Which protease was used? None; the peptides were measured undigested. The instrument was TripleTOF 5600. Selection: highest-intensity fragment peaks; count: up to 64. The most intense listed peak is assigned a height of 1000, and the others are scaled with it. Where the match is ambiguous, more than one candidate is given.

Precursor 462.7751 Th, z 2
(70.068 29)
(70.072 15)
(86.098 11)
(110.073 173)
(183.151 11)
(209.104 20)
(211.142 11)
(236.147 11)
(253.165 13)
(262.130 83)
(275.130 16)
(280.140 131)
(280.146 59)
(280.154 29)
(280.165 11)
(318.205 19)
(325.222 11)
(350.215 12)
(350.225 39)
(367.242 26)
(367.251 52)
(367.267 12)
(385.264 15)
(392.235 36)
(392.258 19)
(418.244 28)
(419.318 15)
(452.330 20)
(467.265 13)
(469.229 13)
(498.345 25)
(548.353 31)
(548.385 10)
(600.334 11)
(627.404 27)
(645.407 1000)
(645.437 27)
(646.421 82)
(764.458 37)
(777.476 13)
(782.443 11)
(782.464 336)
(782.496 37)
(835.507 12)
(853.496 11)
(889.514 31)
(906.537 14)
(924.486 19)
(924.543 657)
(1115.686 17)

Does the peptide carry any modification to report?
No reportable modification.

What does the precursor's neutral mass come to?
923.536 Da, from (m/z − 1.00728) × 2.

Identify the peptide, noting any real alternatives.
AAHPIRLF - high, 99%

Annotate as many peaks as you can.
86.098,L/I immonium
110.073,H immonium
209.104,int(AH)
211.142,int(PI)
262.130,b3-H2O+
280.140,b3+
367.242,int(PIR)
418.244,y3-NH3+
548.353,y4+
645.407,y5+
782.464,y6+
853.496,y7+
924.543,precursor+

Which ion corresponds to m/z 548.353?
That peak, m/z 548.353, is y4+: the last 4 residues (IRLF), charge 1+.

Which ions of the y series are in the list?
y4, y5, y6 and y7.

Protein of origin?
Pre-mRNA-processing-splicing factor 8 (PRPF8, Q6P2Q9), residues 1081 to 1088.

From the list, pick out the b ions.
b3.